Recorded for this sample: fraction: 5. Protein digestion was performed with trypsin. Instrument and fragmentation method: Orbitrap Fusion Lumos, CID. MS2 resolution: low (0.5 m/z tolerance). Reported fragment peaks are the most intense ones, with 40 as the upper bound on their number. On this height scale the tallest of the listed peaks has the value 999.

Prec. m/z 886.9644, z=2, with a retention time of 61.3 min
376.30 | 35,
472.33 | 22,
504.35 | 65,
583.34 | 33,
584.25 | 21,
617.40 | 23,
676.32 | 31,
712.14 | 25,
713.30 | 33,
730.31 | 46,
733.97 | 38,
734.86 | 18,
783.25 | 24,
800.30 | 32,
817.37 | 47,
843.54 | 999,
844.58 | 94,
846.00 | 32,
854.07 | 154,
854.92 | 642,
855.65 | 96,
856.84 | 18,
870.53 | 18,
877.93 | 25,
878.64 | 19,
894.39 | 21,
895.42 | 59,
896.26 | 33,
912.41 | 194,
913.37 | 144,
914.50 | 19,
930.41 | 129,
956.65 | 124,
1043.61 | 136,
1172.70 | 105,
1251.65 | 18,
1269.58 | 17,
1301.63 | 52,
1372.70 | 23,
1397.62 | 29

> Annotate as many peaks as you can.
- 376.30: y1
- 504.35: y2
- 617.40: y3
- 843.54: y5
- 956.65: y6
- 1043.61: y7
- 1172.70: y8
- 1301.63: y9
- 1372.70: y10
- 472.33: b5
- 730.31: b7
- 817.37: b8
- 930.41: b9
- 1269.58: b12
- 1397.62: b13
- 583.34: b6-H2O
- 713.30: b7-NH3
- 800.30: b8-NH3
- 912.41: b9-H2O
- 1251.65: b12-H2O
- 877.93: p-H2O++
- 844.58: y5 isotope

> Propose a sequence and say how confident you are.
1) NTNAAEESLPEIQK(tmt) 99%